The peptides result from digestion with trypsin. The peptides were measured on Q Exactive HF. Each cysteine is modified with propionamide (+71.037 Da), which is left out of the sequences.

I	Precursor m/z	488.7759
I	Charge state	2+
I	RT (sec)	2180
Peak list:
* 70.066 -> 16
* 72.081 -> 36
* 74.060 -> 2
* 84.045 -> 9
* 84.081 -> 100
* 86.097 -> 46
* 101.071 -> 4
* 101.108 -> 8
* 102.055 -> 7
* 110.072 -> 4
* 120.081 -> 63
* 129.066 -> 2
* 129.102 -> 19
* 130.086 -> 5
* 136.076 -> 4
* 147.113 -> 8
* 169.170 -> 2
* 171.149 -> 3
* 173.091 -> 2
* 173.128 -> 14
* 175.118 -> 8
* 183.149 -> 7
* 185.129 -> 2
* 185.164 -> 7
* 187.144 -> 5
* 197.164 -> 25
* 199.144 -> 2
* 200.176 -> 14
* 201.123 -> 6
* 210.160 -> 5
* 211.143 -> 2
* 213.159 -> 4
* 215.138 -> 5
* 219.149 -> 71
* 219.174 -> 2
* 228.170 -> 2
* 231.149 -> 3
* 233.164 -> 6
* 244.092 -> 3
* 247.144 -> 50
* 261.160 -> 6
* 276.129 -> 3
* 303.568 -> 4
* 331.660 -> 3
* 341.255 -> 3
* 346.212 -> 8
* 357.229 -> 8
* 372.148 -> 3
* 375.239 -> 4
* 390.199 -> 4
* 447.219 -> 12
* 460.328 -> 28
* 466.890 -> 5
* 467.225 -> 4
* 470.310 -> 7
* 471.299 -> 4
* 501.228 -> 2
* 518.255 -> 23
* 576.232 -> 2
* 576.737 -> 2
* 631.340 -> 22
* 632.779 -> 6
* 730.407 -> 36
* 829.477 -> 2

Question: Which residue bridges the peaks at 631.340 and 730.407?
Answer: For a gap of 99.067, the match is valine (V), with residue mass 99.068.

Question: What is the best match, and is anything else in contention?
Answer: FVVLAGNEK, near certain

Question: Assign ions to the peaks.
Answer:
- imm K-NH3, 84.081
- a2, 219.149
- imm F, 120.081
- b2, 247.144
- imm L/I, 86.097
- imm V, 72.081
- y7, 730.407
- y5, 518.255
- y6, 631.340
- y1-H2O, 129.102
- y4, 447.219
- imm E-H2O, 84.045
- y1, 147.113
- b3, 346.212
- imm K, 101.108
- int VL-CO, 185.164
- imm E, 102.055
- y1-NH3, 130.086
- int VL, 213.159
- y3, 390.199
- int AG-CO, 101.071
- int NE, 244.092
- int VV-CO, 171.149
- int AGNE, 372.148
- y8, 829.477
- y5-NH3, 501.228
- int AG, 129.066
- int VV, 199.144
- int LA, 185.129